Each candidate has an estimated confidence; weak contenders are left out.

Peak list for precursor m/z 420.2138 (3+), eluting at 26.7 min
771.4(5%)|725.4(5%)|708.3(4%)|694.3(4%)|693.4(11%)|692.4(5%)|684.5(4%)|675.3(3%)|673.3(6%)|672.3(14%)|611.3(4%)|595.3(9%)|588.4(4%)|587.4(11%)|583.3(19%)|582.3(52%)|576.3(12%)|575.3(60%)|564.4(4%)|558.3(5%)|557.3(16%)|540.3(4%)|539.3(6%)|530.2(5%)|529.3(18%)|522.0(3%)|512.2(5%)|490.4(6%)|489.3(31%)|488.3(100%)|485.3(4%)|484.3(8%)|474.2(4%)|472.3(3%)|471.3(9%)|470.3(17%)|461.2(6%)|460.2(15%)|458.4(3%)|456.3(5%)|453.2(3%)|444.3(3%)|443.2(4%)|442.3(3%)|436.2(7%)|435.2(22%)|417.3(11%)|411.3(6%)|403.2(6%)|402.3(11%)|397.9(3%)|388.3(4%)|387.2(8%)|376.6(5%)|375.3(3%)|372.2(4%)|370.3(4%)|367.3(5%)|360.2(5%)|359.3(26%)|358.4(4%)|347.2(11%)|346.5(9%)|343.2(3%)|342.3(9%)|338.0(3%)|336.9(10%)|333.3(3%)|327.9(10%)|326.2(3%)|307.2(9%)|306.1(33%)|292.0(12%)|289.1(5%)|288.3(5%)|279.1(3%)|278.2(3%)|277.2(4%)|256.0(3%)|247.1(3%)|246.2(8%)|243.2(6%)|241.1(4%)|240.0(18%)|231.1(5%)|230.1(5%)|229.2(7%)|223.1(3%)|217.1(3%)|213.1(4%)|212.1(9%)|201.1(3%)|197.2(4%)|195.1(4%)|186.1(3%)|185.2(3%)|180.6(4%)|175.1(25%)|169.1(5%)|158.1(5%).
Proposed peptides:
1. TKDDDPVELAR | 0.99
Molecular formula: C52H87N15O21
Calculated monoisotopic mass: 1257.6201 Da
Precursor error: -0.4 ppm
Share of listed intensity explained: 43%
Residues the ladder does not order: T1-D4
Marked peaks: y4 at 488.3, b5 at 575.3, y4 13C at 489.3, y3 at 359.3, y1 at 175.1, y4-H2O at 470.3, b5-H2O at 557.3, b4 at 460.2, b6 at 672.3, b5 13C at 576.3, y5 at 587.4, b6-H2O++ at 327.9, b6++ at 336.9, b2-H2O at 212.1, y3-NH3 at 342.3, y2 at 246.2, b4 13C at 461.2, b6 13C at 673.3, y3 13C at 360.2, b7 at 771.4, y5 13C at 588.4, y6 at 684.5

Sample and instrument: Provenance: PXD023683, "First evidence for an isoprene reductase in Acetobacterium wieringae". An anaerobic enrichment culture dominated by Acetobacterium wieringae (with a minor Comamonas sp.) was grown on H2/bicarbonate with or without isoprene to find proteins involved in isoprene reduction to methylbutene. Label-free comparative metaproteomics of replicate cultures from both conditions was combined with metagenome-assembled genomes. Sample details: organism: enrichment culture (Acetobacterium wieringae and Comamonas sp.); material: cells; medium: H2/bicarbonate minimal medium; treatment: isoprene; time: 10 days. Cleaved with trypsin. Instrument and fragmentation method: Orbitrap Fusion Lumos, HCD. Low-resolution MS/MS; allow 0.5 m/z on fragment masses.